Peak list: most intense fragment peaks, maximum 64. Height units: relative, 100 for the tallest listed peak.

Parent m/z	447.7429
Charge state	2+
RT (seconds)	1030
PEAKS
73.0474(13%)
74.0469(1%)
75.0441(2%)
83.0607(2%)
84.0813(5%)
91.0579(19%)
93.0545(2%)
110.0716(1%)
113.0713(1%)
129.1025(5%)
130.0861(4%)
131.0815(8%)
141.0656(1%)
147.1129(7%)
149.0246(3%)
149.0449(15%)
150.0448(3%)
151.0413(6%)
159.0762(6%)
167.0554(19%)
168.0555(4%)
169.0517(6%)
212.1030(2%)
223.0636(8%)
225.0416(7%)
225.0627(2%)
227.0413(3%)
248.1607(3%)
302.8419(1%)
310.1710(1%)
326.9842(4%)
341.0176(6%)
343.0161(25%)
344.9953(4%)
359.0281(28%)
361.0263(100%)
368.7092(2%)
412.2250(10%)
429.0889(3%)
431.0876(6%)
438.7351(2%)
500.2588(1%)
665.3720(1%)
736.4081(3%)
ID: ASANRFTK, 90%
Modifications: none; Elemental formula: C38H63N13O12; Monoisotopic mass: 893.4719 Da; Error: -0.7 ppm; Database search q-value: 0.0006; Order not shown by the fragments: N4-R5
Fragment assignments:
m/z 147.1129: y1
m/z 248.1607: y2
m/z 665.3720: y5
m/z 736.4081: y6
m/z 368.7092: y6^2
m/z 412.2250: y7^2
m/z 159.0762: b2
m/z 500.2588: b5
m/z 129.1025: y1-H2O
m/z 130.0861: y1-NH3
m/z 141.0656: b2-H2O
m/z 212.1030: b3-H2O
m/z 131.0815: a2
m/z 438.7351: prec-H2O^2
m/z 84.0813: Imm-K-NH3

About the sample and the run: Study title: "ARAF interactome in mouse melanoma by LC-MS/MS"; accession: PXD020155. The sample analysed here came from Mus musculus. Conditions of this sample: strain: NRAS-mutated mouse melanoma cells; material: cultured melanoma cells; medium: HAM F-12 with 10% fetal bovine serum; extract: anti-ARAF immunoprecipitation, on-bead tryptic digest. Digestion: trypsin. MS/MS on Q Exactive HF-X, fragmentation by HCD.